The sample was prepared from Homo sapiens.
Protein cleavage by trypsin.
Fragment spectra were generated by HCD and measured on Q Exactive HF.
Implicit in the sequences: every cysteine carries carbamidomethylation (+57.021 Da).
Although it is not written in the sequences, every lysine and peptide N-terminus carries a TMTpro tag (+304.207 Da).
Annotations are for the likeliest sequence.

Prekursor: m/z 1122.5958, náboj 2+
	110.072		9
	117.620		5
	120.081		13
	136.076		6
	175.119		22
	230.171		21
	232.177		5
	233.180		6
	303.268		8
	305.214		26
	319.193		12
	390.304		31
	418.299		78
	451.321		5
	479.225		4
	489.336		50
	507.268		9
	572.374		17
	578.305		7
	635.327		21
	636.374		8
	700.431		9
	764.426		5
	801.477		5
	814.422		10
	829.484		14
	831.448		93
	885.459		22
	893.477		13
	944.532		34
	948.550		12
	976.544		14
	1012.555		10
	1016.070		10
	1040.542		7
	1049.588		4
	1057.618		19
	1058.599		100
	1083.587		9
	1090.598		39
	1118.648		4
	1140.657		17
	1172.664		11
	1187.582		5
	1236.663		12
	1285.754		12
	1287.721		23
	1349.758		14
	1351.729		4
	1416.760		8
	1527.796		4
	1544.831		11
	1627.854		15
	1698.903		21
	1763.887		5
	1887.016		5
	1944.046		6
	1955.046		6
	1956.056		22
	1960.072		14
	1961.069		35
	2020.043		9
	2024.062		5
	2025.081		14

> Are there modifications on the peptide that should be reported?
Yes. Mods: oxidation on M3 and oxidation on M7.

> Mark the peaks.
[(175.119, "y1 +R"), (507.268, "y4 +ANF"), (578.305, "y5 +A"), (635.327, "y6 +G"), (831.448, "y8 +PV"), (944.532, "y9 +L"), (1057.618, "y10 +I"), (1351.729, "y12 +FM[Oxidation]"), (418.299, "b1 +L"), (489.336, "b2 +A"), (636.374, "b3 +M[Oxidation]"), (764.426, "b4 +Q"), (893.477, "b5 +E"), (1040.542, "b6 +F"), (1187.582, "b7 +M[Oxidation]"), (814.422, "y8-NH3"), (1140.657, "y11-CH4SO"), (1287.721, "y12-CH4SO"), (1416.760, "y13-CH4SO"), (1544.831, "y14-CH4SO"), (572.374, "b3-CH4SO"), (700.431, "b4-CH4SO"), (976.544, "b6-CH4SO"), (1236.663, "b8-CH4SO"), (390.304, "a1"), (1090.598, "parent-CH4SO(2+)"), (120.081, "imm. F"), (305.214, "cleaved tag")]

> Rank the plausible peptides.
  LAM[Oxidation]QEFM[Oxidation]ILPVGAANFR (prob. 99%)

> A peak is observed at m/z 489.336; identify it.
Peak m/z 489.336 -> b2: the first 2 residues (LA), charge 1+.

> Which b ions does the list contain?
b1, b2, b3, b4, b5, b6 and b7.